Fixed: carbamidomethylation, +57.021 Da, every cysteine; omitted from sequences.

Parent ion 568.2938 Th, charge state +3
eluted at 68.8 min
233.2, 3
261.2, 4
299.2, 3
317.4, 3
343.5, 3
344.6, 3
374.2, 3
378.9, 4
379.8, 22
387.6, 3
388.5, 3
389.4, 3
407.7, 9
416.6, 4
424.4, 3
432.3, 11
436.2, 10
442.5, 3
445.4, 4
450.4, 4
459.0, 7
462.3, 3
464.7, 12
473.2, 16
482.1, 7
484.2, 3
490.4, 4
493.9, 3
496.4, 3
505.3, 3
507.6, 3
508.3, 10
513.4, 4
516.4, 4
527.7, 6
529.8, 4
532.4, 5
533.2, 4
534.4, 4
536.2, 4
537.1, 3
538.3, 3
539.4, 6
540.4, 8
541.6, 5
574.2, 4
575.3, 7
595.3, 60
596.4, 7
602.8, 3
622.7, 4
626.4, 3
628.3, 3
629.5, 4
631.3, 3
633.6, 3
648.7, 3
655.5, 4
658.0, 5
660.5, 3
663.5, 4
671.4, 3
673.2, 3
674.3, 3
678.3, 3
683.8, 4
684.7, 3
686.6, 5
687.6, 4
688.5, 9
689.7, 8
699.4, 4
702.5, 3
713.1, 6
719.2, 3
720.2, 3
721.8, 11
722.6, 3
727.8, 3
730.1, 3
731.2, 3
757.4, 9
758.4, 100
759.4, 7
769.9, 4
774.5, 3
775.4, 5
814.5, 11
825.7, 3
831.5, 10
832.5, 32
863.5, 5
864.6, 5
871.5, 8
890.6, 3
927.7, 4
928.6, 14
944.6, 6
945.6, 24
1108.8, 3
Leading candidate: LFQGQ(deam)LSGLYYDGLK
Match probability: 90%
Alternative assignments: LFQ(deam)GQLSGLYYDGLK 5%
The fragments leave the site open.
Molecular formula: C80H119N17O24
Calculated mass: 1701.8614 Da
Matched intensity: 52%
Bond coverage: 8 of 14
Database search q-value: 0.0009
Measured neutral mass: 1701.860 Da
Fragment ions for the leading candidate: 261.2 (b2), 407.7 (b8-H2O++), 432.3 (y4), 436.2 (y7++), 473.2 (b9++), 508.3 (y9++), 575.3 (b5), 595.3 (y5), 596.4 (y5 iso1), 688.5 (b6), 721.8 (y13++), 757.4 (b7-H2O), 758.4 (y6), 759.4 (y6 iso1), 775.4 (b7), 814.5 (b8-H2O), 832.5 (b8), 871.5 (y7), 928.6 (y8), 945.6 (b9)

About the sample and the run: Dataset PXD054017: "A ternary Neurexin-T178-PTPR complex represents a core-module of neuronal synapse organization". The study's record names Mus musculus and Rattus norvegicus. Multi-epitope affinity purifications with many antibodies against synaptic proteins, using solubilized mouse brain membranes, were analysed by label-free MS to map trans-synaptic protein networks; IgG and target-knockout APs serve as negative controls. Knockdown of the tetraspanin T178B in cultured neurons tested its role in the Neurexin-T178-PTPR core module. Sample details: material: brain membrane fraction; treatment: affinity purification with anti-NRX3; method: Orbitrap Elite, CID top10. Cleavage enzyme: trypsin. The fragmentation method was CID. The fragment scans are low resolution (about ±0.5 m/z).